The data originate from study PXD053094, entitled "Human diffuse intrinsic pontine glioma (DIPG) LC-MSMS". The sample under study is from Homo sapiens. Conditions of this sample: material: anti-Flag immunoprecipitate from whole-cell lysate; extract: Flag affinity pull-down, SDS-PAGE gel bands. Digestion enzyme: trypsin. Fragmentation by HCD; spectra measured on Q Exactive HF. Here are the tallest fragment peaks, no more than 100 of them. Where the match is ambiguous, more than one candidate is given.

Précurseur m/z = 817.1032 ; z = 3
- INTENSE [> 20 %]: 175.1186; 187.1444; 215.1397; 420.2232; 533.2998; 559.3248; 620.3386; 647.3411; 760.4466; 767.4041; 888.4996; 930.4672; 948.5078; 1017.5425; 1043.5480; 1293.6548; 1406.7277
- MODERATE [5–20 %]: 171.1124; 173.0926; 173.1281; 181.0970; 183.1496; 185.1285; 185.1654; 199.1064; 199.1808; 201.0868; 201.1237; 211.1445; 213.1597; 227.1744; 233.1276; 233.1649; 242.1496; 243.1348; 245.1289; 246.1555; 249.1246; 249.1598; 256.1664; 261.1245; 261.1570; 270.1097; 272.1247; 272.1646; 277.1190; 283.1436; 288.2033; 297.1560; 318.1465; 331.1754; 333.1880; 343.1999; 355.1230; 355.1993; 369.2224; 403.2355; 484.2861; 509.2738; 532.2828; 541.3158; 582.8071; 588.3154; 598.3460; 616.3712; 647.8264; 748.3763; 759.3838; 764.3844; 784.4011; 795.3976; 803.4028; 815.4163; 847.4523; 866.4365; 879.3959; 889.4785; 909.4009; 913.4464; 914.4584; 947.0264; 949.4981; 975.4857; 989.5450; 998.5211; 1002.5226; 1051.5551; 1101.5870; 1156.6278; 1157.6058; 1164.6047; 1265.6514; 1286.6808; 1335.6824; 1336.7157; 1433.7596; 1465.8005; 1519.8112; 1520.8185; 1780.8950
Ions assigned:
int. SL-CO	173.1281
y(1)	175.1186
int. LL-CO	199.1808
int. SL	201.1237
int. EL-CO	215.1397
int. LL	227.1744
int. LQ	242.1496
int. EL	243.1348
y(2)	246.1555
int. EF-CO	249.1246
int. EF	277.1190
y(3)	333.1880
y(4)	420.2232
b(4)	484.2861
b(8) 2+	509.2738
y(5)	533.2998
b(9) 2+	582.8071
y(6)	620.3386
b(5)	647.3411
b(6)	760.4466
y(7)	767.4041
b(7)	888.4996
y(8)-NH3	913.4464
y(8)	930.4672
a(8)	989.5450
b(8)	1017.5425
y(9)	1043.5480
y(10)	1156.6278
b(9)	1164.6047
a(10)	1265.6514
b(10)	1293.6548
b(11)	1406.7277
b(12)	1519.8112
b(12) isotope	1520.8185
Interpretation: RLDVYLQEFELLYFSLSSAR
Reliability: near certain, 99%
Mods: none | Molecular formula: C114H173N27O33 | Explained intensity: 55% | Cleavages seen: 16 of 19 | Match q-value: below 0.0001 | Source protein: WASH complex subunit 4 (WASHC4, Q2M389) | Residues: 1112-1131 | Taxon: Homo sapiens | Precursor neutral mass: 2448.288 Da